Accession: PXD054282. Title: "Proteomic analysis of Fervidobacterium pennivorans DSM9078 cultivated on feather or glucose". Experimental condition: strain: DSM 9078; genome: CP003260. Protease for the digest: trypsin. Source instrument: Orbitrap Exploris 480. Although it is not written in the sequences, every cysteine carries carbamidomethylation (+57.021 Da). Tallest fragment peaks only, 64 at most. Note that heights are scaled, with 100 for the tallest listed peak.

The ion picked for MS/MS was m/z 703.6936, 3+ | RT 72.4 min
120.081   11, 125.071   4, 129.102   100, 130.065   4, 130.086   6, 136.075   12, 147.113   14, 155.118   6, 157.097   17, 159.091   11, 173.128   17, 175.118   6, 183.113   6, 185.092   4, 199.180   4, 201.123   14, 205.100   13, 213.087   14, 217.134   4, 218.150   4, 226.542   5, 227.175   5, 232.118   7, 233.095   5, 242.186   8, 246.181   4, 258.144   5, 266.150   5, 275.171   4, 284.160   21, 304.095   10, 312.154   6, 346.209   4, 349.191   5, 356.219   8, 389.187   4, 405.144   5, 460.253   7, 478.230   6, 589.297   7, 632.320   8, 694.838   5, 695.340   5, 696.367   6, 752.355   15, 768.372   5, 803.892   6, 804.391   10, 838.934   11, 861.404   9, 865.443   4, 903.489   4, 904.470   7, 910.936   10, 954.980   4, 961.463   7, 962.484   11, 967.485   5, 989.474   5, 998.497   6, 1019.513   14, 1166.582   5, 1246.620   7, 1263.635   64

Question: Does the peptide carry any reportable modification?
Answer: Yes. Modification(s): deamidation on N6.

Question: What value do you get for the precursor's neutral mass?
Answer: 2108.059 Da. Working: subtract the proton mass 1.00728 from the m/z, then multiply by 3.

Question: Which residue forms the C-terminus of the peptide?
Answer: It is lysine (K).

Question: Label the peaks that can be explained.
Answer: F immonium = 120.081; y1-H2O = 129.102; y1-NH3 = 130.086; Y immonium = 136.075; y1 = 147.113; a2 = 173.128; b2-H2O = 183.113; b2 = 201.123; internal-TM-CO = 205.100; internal-TM = 233.095; internal-LK = 242.186; y2-NH3 = 258.144; y2 = 275.171; b3-H2O = 284.160; internal-MGN[Deamidated] = 304.095; y3 = 346.209; internal-TMGN[Deamidated] = 405.144; y4 = 460.253; y5 = 589.297; y11++ = 632.320; y12++ = 696.367; y6 = 752.355; y15++ = 838.934; y7 = 865.443; y17++ = 954.980; y8 = 962.484; y18++ = 998.497; y9 = 1019.513; y10 = 1166.582; y11-NH3 = 1246.620; y11 = 1263.635

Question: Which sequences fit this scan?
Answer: LSTMGN[Deamidated]LKPFGPLYENAQK
Match probability: 95%

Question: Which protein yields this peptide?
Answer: Glutamate dehydrogenase (Ferpe_1357, H9UD41), residues 3 to 21.

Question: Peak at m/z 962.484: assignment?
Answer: m/z: 962.484 | Ion: y8 | Description: the last 8 residues (PLYENAQK), charge 1+

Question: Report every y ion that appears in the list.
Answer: y1, y2, y3, y4, y5, y6, y7, y8, y9, y10, y11, y12, y15, y17 and y18.